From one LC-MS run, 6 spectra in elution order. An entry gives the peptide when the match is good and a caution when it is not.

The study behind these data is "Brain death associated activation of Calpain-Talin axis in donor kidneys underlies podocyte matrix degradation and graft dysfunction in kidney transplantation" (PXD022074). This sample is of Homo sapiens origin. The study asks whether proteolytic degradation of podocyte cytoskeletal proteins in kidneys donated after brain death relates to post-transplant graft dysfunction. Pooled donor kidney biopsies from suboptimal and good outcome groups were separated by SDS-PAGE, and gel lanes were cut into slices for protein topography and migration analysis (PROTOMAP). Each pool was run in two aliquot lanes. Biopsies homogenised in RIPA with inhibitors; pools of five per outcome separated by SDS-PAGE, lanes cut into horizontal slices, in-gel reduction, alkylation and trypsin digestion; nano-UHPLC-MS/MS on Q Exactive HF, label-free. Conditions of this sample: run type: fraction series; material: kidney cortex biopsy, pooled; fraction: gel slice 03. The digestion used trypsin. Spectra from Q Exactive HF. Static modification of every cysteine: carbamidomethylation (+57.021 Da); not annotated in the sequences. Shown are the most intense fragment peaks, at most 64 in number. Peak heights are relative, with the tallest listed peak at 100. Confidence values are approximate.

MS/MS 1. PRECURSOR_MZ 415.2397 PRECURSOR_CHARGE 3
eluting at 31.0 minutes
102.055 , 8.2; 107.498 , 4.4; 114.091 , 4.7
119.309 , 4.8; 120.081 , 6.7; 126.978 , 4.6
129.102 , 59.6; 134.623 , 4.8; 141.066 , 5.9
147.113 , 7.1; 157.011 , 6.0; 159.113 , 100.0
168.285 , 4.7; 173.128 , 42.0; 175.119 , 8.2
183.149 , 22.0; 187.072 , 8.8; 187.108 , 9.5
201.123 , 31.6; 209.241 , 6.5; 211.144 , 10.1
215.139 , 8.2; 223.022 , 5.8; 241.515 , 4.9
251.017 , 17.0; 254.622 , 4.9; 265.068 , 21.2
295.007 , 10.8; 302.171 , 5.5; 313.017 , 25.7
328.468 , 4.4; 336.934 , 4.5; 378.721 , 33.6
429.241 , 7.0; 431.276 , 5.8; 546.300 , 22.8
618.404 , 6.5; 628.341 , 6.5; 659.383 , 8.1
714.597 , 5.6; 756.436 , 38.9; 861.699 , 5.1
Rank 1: SVTVTPLDAGRK
Estimated probability: 99%
Annotation:
102.055 , 8.2 n/a; 107.498 , 4.4 n/a; 114.091 , 4.7 n/a
119.309 , 4.8 n/a; 120.081 , 6.7 n/a; 126.978 , 4.6 n/a
129.102 , 59.6 y1-H2O; 134.623 , 4.8 n/a; 141.066 , 5.9 n/a
147.113 , 7.1 y1; 157.011 , 6.0 n/a; 159.113 , 100.0 a2
168.285 , 4.7 n/a; 173.128 , 42.0 n/a; 175.119 , 8.2 n/a
183.149 , 22.0 n/a; 187.072 , 8.8 n/a; 187.108 , 9.5 b2
201.123 , 31.6 n/a; 209.241 , 6.5 n/a; 211.144 , 10.1 n/a
215.139 , 8.2 n/a; 223.022 , 5.8 n/a; 241.515 , 4.9 n/a
251.017 , 17.0 n/a; 254.622 , 4.9 n/a; 265.068 , 21.2 n/a
295.007 , 10.8 n/a; 302.171 , 5.5 int. TVT; 313.017 , 25.7 n/a
328.468 , 4.4 n/a; 336.934 , 4.5 n/a; 378.721 , 33.6 y7(2+)
429.241 , 7.0 y8(2+); 431.276 , 5.8 y4; 546.300 , 22.8 y5
618.404 , 6.5 n/a; 628.341 , 6.5 n/a; 659.383 , 8.1 y6
714.597 , 5.6 n/a; 756.436 , 38.9 y7; 861.699 , 5.1 n/a

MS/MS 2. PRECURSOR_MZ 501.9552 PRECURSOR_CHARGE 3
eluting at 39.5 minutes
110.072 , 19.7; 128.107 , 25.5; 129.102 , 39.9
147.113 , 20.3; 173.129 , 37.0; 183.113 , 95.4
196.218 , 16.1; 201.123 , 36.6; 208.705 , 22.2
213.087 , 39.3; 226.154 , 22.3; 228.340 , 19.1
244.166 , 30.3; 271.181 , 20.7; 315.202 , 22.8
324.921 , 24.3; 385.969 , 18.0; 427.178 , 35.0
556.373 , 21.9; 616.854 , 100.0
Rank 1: VTAPDVDLHLKAPK
Estimated probability: 90%
Annotation:
110.072 , 19.7 immonium H; 128.107 , 25.5 n/a; 129.102 , 39.9 y1-H2O
147.113 , 20.3 y1; 173.129 , 37.0 a2; 183.113 , 95.4 b2-H2O
196.218 , 16.1 n/a; 201.123 , 36.6 b2; 208.705 , 22.2 n/a
213.087 , 39.3 int. PD; 226.154 , 22.3 y2-H2O; 228.340 , 19.1 n/a
244.166 , 30.3 y2; 271.181 , 20.7 n/a; 315.202 , 22.8 y3
324.921 , 24.3 n/a; 385.969 , 18.0 n/a; 427.178 , 35.0 n/a
556.373 , 21.9 n/a; 616.854 , 100.0 y11(2+)

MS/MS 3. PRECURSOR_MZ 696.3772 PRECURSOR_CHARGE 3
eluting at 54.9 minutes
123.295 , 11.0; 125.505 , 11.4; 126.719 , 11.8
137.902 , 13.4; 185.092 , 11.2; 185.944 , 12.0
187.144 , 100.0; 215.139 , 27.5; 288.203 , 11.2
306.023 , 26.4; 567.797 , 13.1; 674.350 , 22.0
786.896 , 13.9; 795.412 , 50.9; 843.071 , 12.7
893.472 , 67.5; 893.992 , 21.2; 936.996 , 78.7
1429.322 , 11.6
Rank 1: TLSPVLESPRDLQFSEIR
Estimated probability: 90%
Annotation:
123.295 , 11.0 n/a; 125.505 , 11.4 n/a; 126.719 , 11.8 n/a
137.902 , 13.4 n/a; 185.092 , 11.2 int. SP; 185.944 , 12.0 n/a
187.144 , 100.0 a2; 215.139 , 27.5 b2; 288.203 , 11.2 y2
306.023 , 26.4 n/a; 567.797 , 13.1 n/a; 674.350 , 22.0 y11(2+)
786.896 , 13.9 y13-NH3(2+); 795.412 , 50.9 y13(2+); 843.071 , 12.7 n/a
893.472 , 67.5 y15(2+); 893.992 , 21.2 n/a; 936.996 , 78.7 y16(2+)
1429.322 , 11.6 n/a

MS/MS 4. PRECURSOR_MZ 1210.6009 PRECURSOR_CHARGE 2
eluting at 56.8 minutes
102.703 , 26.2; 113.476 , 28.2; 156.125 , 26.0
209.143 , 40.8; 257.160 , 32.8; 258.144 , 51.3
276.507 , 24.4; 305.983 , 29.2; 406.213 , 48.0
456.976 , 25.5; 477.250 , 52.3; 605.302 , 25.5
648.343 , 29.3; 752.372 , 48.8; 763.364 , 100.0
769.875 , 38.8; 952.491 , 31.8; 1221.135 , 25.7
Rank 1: AVTGYRDPYSGSTISLFQAMQK
Estimated probability: 90%
Annotation:
102.703 , 26.2 n/a; 113.476 , 28.2 n/a; 156.125 , 26.0 n/a
209.143 , 40.8 n/a; 257.160 , 32.8 y2-H2O; 258.144 , 51.3 y2-NH3
276.507 , 24.4 n/a; 305.983 , 29.2 n/a; 406.213 , 48.0 y3
456.976 , 25.5 n/a; 477.250 , 52.3 y4; 605.302 , 25.5 y5
648.343 , 29.3 b6; 752.372 , 48.8 y6; 763.364 , 100.0 b7
769.875 , 38.8 n/a; 952.491 , 31.8 y8; 1221.135 , 25.7 n/a

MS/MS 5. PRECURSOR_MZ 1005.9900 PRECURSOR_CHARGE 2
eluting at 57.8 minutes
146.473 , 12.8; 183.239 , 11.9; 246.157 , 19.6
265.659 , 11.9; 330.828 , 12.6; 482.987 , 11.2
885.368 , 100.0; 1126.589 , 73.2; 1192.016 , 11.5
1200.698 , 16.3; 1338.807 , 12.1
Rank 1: YYRESADPLGAWLQDAR
Estimated probability: 60%
Also possible: another sequence or form (40%)
Annotation:
146.473 , 12.8 n/a; 183.239 , 11.9 n/a; 246.157 , 19.6 y2
265.659 , 11.9 n/a; 330.828 , 12.6 n/a; 482.987 , 11.2 n/a
885.368 , 100.0 b7; 1126.589 , 73.2 y10; 1192.016 , 11.5 n/a
1200.698 , 16.3 n/a; 1338.807 , 12.1 n/a

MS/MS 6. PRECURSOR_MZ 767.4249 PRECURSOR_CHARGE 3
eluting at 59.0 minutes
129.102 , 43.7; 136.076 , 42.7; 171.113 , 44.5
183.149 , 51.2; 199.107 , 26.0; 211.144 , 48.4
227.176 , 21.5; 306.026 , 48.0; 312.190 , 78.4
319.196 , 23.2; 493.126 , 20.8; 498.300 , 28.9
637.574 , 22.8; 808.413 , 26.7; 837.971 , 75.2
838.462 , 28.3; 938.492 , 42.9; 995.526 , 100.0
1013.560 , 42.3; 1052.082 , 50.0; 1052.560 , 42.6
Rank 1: TPLLSDIRIDYPPSSVVQATK
Estimated probability: 90%
Annotation:
129.102 , 43.7 y1-H2O; 136.076 , 42.7 immonium Y; 171.113 , 44.5 a2
183.149 , 51.2 n/a; 199.107 , 26.0 b2; 211.144 , 48.4 n/a
227.176 , 21.5 n/a; 306.026 , 48.0 n/a; 312.190 , 78.4 b3
319.196 , 23.2 y3; 493.126 , 20.8 n/a; 498.300 , 28.9 int. DIRI
637.574 , 22.8 n/a; 808.413 , 26.7 n/a; 837.971 , 75.2 n/a
838.462 , 28.3 n/a; 938.492 , 42.9 y17(2+); 995.526 , 100.0 n/a
1013.560 , 42.3 y10; 1052.082 , 50.0 n/a; 1052.560 , 42.6 n/a